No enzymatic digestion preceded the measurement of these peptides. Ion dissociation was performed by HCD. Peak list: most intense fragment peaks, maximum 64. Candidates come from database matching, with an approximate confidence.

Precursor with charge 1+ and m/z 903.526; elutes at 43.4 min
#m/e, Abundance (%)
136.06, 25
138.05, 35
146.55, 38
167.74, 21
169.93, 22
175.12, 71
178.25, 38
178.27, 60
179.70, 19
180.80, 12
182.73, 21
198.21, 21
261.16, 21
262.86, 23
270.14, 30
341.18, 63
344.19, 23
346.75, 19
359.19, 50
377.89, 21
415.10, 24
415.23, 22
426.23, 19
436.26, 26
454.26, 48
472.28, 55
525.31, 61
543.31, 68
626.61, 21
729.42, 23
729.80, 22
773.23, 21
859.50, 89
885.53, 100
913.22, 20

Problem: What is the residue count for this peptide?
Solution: Peptide length = 9 residues.

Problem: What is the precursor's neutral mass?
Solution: Evaluating 1 × (m/z − 1.00728) gives 902.519 Da.

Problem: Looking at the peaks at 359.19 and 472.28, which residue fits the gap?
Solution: The separation is 113.09, consistent with leucine or isoleucine (L/I) at residue mass 113.08.

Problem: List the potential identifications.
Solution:
1. SVTALAVSR (high, 98%)

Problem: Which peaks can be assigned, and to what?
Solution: 175.12: y1; 341.18: b4-H2O; 359.19: b4; 415.23: y4-NH3; 454.26: b5-H2O; 472.28: b5; 525.31: b6-H2O; 543.31: b6; 729.42: b8

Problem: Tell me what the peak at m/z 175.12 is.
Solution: You are looking at y1 at m/z 175.12, which corresponds to the last residue (R), charge 1+.